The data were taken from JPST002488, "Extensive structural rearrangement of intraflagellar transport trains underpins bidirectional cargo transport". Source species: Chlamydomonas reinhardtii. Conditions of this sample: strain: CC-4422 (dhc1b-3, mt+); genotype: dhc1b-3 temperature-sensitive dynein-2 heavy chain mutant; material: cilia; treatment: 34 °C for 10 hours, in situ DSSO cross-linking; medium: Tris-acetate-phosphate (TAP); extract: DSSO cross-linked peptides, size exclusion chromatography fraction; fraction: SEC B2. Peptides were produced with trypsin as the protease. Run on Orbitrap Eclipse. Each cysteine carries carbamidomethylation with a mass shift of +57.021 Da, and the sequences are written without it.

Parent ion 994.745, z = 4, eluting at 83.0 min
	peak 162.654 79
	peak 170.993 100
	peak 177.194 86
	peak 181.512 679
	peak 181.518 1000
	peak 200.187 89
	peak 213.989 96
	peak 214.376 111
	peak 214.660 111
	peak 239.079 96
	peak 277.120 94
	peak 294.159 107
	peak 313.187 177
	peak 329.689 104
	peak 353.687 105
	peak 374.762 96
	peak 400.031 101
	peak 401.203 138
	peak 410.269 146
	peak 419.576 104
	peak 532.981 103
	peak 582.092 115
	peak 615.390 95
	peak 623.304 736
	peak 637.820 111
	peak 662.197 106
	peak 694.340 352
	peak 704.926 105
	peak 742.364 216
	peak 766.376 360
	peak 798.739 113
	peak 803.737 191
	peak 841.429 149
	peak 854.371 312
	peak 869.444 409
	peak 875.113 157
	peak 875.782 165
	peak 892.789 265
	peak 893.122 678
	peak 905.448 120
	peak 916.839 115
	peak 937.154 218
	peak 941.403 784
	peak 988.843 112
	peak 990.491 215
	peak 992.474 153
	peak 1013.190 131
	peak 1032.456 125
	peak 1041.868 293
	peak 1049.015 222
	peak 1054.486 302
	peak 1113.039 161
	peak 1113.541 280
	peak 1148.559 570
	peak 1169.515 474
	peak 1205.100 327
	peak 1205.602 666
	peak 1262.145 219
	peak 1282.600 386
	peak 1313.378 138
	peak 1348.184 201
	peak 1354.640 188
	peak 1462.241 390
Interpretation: AGAIYTDFAKDDGRLDVSSLEALLTALDISCAPDTYK
Confidence: very likely, 90%
Formula: C174H275N43O61S | Monoisotopic mass: 3974.9459 Da | Explained intensity: 44% | Cleavages seen: 13 of 36 | Protein's organism: Chlamydomonas reinhardtii | Residues whose order the peaks leave open: A1-I4, Y5-E21, P33-K37
Ion assignments:
- b4, 313.187
- int(SLEA), 401.203
- y5, 623.304
- y6, 694.340
- b21+++, 742.364
- b23+++, 803.737
- b24+++, 841.429
- y7, 854.371
- b25+++, 875.113
- y8, 941.403
- prec-NH3++++, 990.491
- y9, 1054.486
- b21++, 1113.039
- b21++ isotope, 1113.541
- b22++, 1148.559
- y10, 1169.515
- b23++, 1205.100
- b23++ isotope, 1205.602
- y11, 1282.600